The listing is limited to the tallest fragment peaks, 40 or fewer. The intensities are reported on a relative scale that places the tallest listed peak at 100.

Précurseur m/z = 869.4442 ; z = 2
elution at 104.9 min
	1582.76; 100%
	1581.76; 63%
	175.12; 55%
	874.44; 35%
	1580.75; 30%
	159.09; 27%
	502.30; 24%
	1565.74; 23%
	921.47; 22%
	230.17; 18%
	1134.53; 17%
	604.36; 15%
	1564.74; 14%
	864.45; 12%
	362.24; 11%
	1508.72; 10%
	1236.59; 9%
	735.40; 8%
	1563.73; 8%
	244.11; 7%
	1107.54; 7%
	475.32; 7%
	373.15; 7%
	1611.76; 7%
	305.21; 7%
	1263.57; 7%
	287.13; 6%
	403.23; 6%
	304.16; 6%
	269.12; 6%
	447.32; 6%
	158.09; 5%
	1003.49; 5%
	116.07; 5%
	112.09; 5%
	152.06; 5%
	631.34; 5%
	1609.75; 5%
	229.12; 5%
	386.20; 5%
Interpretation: (tmtpro)-GLEMEGWEVVER, probability 0.99
Modifications: a TMTpro tag on the N-terminus
Bonds covered: 11 of 11
From protein: DnaJ homolog subfamily C member 11 (DNAJC11, Q9NVH1)
Protein positions: 85-96
Protein's organism: Homo sapiens
Precursor neutral mass: 1736.874 Da
Residues whose order the peaks leave open: none
Fragment annotation:
	1582.76; 100% = none
	1581.76; 63% = none
	175.12; 55% = y1
	874.44; 35% = y7
	1580.75; 30% = none
	159.09; 27% = imm(W)
	502.30; 24% = y4
	1565.74; 23% = none
	921.47; 22% = b6
	230.17; 18% = none
	1134.53; 17% = y9
	604.36; 15% = b3
	1564.74; 14% = none
	864.45; 12% = b5
	362.24; 11% = b1
	1508.72; 10% = none
	1236.59; 9% = b8
	735.40; 8% = b4
	1563.73; 8% = none
	244.11; 7% = GW internal
	1107.54; 7% = b7
	475.32; 7% = b2
	373.15; 7% = EGW internal
	1611.76; 7% = none
	305.21; 7% = tag ion
	1263.57; 7% = y10
	287.13; 6% = y2-NH3
	403.23; 6% = y3
	304.16; 6% = y2
	269.12; 6% = none
	447.32; 6% = a2
	158.09; 5% = y1-NH3
	1003.49; 5% = y8
	116.07; 5% = none
	112.09; 5% = imm(R-NH3)
	152.06; 5% = none
	631.34; 5% = y5
	1609.75; 5% = none
	229.12; 5% = EV internal
	386.20; 5% = y3-NH3

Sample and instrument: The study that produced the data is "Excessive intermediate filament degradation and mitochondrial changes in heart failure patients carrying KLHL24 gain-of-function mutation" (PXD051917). Source species: Homo sapiens. Proteolysis was carried out with trypsin. Instrument: Orbitrap Exploris 480 (fragmentation by HCD).